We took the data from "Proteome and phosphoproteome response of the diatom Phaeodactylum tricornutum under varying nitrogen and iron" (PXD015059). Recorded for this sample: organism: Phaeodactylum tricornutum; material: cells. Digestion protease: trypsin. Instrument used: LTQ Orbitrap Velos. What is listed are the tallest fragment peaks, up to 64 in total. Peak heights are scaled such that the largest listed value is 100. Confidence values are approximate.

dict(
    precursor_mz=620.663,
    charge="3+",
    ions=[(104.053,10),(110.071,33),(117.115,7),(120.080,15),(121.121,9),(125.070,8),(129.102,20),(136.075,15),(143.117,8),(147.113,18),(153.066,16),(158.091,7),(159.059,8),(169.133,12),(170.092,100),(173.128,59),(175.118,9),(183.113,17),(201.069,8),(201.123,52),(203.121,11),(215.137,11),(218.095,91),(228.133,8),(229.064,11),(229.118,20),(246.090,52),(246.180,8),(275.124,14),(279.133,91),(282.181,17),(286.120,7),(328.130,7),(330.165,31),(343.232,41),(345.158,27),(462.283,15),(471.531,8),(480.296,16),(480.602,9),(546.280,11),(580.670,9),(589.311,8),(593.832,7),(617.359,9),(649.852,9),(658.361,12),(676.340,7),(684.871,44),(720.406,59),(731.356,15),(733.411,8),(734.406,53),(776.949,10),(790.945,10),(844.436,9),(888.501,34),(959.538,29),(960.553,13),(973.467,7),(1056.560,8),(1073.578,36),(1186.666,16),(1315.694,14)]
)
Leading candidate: NMVTVELNAGTLHHPVK
Est. probability: 99%
Other possibilities: none close
Mods: none
Calculated monoisotopic mass: 1858.9724 Da
Intensity explained: 41%
Cleavages seen: 12 of 16
Measured neutral mass: 1858.967 Da
Residues whose order the peaks leave open: N1-M2, T4-V5, G10-L12
Interpreted peaks: 104.053 [imm(M)]; 110.071 [imm(H)]; 129.102 [y(1)-H2O]; 147.113 [y(1)]; 218.095 [a(2)]; 229.064 [b(2)-NH3]; 246.090 [b(2)]; 246.180 [y(2)]; 328.130 [b(3)-NH3]; 330.165 [internal TVE]; 343.232 [y(3)]; 345.158 [b(3)]; 462.283 [y(4)-H2O]; 480.296 [y(4)]; 593.832 [y(11) 2+]; 617.359 [y(5)]; 649.852 [y(12)-NH3 2+]; 658.361 [y(12) 2+]; 888.501 [y(8)]; 959.538 [y(9)]; 1056.560 [y(10)-NH3]; 1073.578 [y(10)]; 1186.666 [y(11)]; 1315.694 [y(12)]